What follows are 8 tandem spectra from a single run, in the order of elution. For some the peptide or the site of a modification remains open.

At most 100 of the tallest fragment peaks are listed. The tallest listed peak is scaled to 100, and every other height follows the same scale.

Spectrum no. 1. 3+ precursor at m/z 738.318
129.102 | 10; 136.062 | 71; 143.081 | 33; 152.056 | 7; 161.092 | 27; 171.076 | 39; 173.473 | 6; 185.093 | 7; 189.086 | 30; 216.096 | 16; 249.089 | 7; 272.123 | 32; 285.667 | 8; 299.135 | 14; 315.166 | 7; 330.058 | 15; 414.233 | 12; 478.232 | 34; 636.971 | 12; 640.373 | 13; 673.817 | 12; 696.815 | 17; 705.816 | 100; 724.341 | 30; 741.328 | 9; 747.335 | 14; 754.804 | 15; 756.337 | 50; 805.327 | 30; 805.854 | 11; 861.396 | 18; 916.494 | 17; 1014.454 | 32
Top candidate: STTSQVTPAEEKDGHS(+79.97)PM(+15.99)SK (0.90)
Mods: phosphorylation on S16 and oxidation on M18
Residues whose order the peaks leave open: S1-T2, T3-V6, P8-S16, P17-K20
Matched peaks: 129.102 [y1-H2O], 161.092 [a2], 171.076 [b2-H2O], 189.086 [b2], 216.096 [int SQ], 272.123 [b3-H2O], 315.166 [int SQV], 414.233 [y4-CH4SO], 478.232 [y4], 705.816 [y13-H3PO4++], 741.328 [y7-H3PO4], 754.804 [y13++], 756.337 [y14-H3PO4++], 805.327 [y14++], 1014.454 [y19-H3PO4++]

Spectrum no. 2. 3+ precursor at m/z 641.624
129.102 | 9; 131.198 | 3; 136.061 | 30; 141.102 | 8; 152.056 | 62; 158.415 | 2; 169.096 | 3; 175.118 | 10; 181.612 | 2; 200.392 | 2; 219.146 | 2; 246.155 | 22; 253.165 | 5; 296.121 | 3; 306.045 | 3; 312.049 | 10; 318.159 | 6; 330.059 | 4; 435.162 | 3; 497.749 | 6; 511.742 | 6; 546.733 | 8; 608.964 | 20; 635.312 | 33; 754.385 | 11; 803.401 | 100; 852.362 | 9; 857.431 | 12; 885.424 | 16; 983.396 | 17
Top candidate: LRSS(+79.97)AEQMHPAPYEAR (0.50); else LRS(+79.97)SAEQMHPAPYEAR (0.40)
Matched peaks (best match): 141.102 [int PA-CO], 169.096 [int PA], 175.118 [y1], 246.155 [y2], 253.165 [b2-NH3], 318.159 [y5++], 511.742 [b9-H3PO4++], 608.964 [p-H3PO4+++], 635.312 [y5], 754.385 [b7-H3PO4], 803.401 [y7], 852.362 [b7], 885.424 [b8-H3PO4], 983.396 [b8]

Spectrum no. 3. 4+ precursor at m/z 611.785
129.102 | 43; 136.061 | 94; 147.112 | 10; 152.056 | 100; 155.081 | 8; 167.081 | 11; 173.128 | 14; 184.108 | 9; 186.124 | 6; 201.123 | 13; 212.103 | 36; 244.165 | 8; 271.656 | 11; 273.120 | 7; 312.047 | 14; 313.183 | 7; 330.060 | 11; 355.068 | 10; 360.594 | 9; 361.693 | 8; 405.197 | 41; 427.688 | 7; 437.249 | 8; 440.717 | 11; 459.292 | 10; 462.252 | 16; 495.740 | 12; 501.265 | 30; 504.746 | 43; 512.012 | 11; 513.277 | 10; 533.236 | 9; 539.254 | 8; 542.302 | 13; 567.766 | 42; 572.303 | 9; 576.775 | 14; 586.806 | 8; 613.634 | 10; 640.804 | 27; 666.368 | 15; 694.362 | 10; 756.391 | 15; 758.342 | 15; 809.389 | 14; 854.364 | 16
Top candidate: REHASIDAQSGAGVPNPSTSAS(+79.97)PK (0.75); else REHASIDAQSGAGVPNPSTS(+79.97)ASPK (0.10); else REHASIDAQSGAGVPNPST(+79.97)SASPK (0.05)
Matched peaks (best match): 129.102 [y1-H2O], 147.112 [y1], 244.165 [y2], 273.120 [int QSG], 313.183 [y3-H3PO4], 405.197 [b7++], 427.688 [y8++], 440.717 [b8++], 495.740 [b9-H2O++], 504.746 [b9++], 533.236 [y10++], 539.254 [b10-H2O++], 567.766 [b11-H2O++], 572.303 [y6-H3PO4], 576.775 [b11++], 640.804 [b13++], 666.368 [a6], 694.362 [b6], 756.391 [y8-H3PO4], 809.389 [b7], 854.364 [y8]

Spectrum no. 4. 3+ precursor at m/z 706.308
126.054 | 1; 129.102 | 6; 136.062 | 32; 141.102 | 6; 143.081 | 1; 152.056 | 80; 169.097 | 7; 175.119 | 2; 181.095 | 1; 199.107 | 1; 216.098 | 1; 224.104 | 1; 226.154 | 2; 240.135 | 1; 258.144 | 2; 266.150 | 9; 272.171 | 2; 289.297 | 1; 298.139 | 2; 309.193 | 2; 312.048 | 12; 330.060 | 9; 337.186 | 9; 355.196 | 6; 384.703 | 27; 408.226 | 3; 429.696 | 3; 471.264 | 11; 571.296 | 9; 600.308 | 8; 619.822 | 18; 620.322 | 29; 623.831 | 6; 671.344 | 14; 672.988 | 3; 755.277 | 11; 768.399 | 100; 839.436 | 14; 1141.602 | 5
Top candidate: GPS(+79.97)PSS(+79.97)PTPPAAAAPAEQAPR (0.25); else GPS(+79.97)PSSPT(+79.97)PPAAAAPAEQAPR (0.25); else GPSPSS(+79.97)PT(+79.97)PPAAAAPAEQAPR (0.20); else GPS(+79.97)PS(+79.97)SPTPPAAAAPAEQAPR (0.05); else something unlisted (0.25)
Matched peaks (best match): 141.102 [int PA-CO], 143.081 [int AA], 169.097 [int PA], 175.119 [y1], 181.095 [int PT-H2O], 199.107 [int PT], 224.104 [b3-H3PO4], 240.135 [int PAA], 266.150 [int PPA], 272.171 [y2], 298.139 [int PAE], 337.186 [int PPAA], 384.703 [y7++], 408.226 [int PPAAA], 471.264 [y4], 600.308 [y5], 623.831 [y13++], 671.344 [y6], 768.399 [y7], 839.436 [y8]

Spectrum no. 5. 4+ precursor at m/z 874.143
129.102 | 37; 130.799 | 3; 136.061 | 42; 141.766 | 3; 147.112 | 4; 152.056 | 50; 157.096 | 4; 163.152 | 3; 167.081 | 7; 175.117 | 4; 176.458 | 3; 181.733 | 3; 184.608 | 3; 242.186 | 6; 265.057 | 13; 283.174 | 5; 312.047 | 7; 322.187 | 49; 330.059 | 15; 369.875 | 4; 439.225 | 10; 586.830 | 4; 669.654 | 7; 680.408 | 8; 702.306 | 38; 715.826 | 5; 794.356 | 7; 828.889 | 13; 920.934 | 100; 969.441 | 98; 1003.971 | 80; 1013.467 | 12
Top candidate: LKPGGVGAPSSSSPS(+79.97)PS(+79.97)PSARPGPPPSEEAMDFR (0.20); else LKPGGVGAPSSSS(+79.97)PSPS(+79.97)PSARPGPPPSEEAMDFR (0.20); else LKPGGVGAPS(+79.97)SSSPSPS(+79.97)PSARPGPPPSEEAMDFR (0.05); else LKPGGVGAPSS(+79.97)SSPSPS(+79.97)PSARPGPPPSEEAMDFR (0.05); else something unlisted (0.50)
Matched peaks (best match): 129.102 [int GV-CO], 157.096 [int GV], 175.117 [y1], 242.186 [b2], 265.057 [int PS(+79.97)], 283.174 [int KPG], 322.187 [y2], 680.408 [b8], 702.306 [y19+++], 828.889 [y15++], 920.934 [y17++], 1003.971 [y19-H3PO4++]

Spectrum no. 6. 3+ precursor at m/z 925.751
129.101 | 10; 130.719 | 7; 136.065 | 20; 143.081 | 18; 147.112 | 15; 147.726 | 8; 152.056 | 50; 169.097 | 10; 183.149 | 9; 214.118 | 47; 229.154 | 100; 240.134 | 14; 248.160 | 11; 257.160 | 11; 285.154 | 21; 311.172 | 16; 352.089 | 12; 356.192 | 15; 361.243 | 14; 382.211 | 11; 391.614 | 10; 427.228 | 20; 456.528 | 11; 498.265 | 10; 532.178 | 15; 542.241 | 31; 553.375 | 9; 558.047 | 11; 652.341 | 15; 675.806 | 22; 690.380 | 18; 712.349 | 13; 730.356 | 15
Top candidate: AAAAAAAATM(+15.99)ALAAPSS(+79.97)PTPES(+79.97)PTMLTK (0.55); else AAAAAAAATM(+15.99)ALAAPSSPT(+79.97)PES(+79.97)PTMLTK (0.15); else AAAAAAAATM(+15.99)ALAAPS(+79.97)SPTPES(+79.97)PTMLTK (0.10); else something unlisted (0.20)
Matched peaks (best match): 129.101 [y1-H2O], 143.081 [b2], 147.112 [y1], 169.097 [int AP], 214.118 [b3], 240.134 [int AAP], 248.160 [y2], 257.160 [a4], 285.154 [b4], 352.089 [int PSS(+79.97)], 356.192 [b5], 361.243 [y3], 427.228 [b6], 498.265 [b7], 542.241 [y9++], 652.341 [b9-H2O], 675.806 [y12-H3PO4++], 690.380 [y6]

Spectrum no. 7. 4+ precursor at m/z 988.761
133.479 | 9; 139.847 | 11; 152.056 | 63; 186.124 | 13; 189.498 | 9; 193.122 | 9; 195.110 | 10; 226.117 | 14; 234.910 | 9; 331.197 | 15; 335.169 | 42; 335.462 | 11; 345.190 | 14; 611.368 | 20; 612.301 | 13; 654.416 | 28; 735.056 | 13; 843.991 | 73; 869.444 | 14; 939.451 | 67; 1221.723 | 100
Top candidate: S(+79.97)PASSSLPAFLPTTHSPPGPQQPPASLPGLTAQPLLSPK (0.30); else SPASSSLPAFLPTTHS(+79.97)PPGPQQPPASLPGLTAQPLLSPK (0.10); else SPASSS(+79.97)LPAFLPTTHSPPGPQQPPASLPGLTAQPLLSPK (0.05); else SPASS(+79.97)SLPAFLPTTHSPPGPQQPPASLPGLTAQPLLSPK (0.05); else something unlisted (0.50)
Matched peaks (best match): 226.117 [int PQ], 331.197 [y3], 611.368 [y12++], 612.301 [b7-H3PO4], 654.416 [y6], 843.991 [y17++], 1221.723 [y12]

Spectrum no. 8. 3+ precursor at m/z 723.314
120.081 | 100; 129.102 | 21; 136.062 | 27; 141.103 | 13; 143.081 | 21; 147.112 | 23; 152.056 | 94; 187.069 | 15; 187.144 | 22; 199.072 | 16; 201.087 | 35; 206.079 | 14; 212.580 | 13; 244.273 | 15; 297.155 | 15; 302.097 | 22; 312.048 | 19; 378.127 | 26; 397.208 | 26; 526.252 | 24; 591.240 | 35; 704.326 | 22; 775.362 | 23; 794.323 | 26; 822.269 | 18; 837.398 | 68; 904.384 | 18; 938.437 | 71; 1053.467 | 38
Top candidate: AAFDDAIAELDTLS(+79.97)EESYK (0.98)
Mods: phosphorylation on S14
Residues whose order the peaks leave open: F3-A6, E9-E15, S17-Y18
Matched peaks: 120.081 [Imm-F], 129.102 [y1-H2O], 143.081 [b2], 147.112 [y1], 187.069 [int DA], 201.087 [int AE], 302.097 [int DDA], 378.127 [int FDD], 397.208 [y3], 526.252 [y4], 591.240 [b6], 704.326 [b7], 775.362 [b8], 837.398 [y7-H3PO4], 938.437 [y8-H3PO4], 1053.467 [y9-H3PO4]

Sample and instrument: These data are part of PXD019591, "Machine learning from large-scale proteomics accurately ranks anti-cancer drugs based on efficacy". The sample originates from Homo sapiens. Recorded for this sample: material: cancer cell line. The digest was prepared with trypsin. Mass spectrometer: Q Exactive Plus.